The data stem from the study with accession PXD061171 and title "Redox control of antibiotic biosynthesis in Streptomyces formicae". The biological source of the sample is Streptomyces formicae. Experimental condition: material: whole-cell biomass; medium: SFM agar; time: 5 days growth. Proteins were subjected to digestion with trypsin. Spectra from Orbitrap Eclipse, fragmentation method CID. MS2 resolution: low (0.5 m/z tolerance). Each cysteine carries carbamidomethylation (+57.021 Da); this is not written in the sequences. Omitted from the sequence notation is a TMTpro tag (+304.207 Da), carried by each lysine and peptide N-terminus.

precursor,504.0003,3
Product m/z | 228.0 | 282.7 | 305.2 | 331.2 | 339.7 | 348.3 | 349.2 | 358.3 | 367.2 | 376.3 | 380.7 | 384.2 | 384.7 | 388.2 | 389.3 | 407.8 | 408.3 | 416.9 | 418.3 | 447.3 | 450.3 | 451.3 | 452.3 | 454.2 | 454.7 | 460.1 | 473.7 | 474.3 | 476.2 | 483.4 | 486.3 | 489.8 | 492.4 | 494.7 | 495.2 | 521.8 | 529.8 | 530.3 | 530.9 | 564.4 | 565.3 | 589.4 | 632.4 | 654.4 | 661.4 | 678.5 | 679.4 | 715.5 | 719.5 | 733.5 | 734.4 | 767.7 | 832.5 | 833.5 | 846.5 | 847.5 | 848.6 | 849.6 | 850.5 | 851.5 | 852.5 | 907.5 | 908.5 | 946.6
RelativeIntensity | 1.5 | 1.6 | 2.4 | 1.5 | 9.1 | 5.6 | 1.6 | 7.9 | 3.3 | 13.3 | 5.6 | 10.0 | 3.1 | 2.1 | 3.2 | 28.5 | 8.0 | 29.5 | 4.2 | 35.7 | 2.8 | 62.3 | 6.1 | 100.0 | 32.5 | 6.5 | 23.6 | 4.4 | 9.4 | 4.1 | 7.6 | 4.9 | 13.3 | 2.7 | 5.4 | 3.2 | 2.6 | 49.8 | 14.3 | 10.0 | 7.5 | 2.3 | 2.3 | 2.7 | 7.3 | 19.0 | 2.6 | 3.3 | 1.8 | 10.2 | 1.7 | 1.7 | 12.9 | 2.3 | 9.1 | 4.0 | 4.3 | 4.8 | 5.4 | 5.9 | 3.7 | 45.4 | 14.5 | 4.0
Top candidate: IITTVNLK, 0.99
PTMs: only the fixed ones
Monoisotopic mass: 1508.9787 Da
Share of listed intensity explained: 42%
Backbone bonds with an ion: 6 of 7
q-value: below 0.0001
Precursor neutral mass: 1508.979 Da
Order not fixed by the main ion series: I2-T3
Interpreted peaks: 451.3 y1, 564.4 y2, 678.5 y3, 339.7 y3^2, 389.3 y4^2, 418.3 b1, 632.4 b3, 733.5 b4, 832.5 b5, 416.9 b5^2, 946.6 b6, 473.7 b6^2, 530.3 b7^2, 661.4 y3-NH3, 715.5 b4-H2O, 358.3 b4-H2O^2, 407.8 b5-H2O^2, 452.3 y1 13C, 679.4 y3 13C, 734.4 b4 13C, 833.5 b5 13C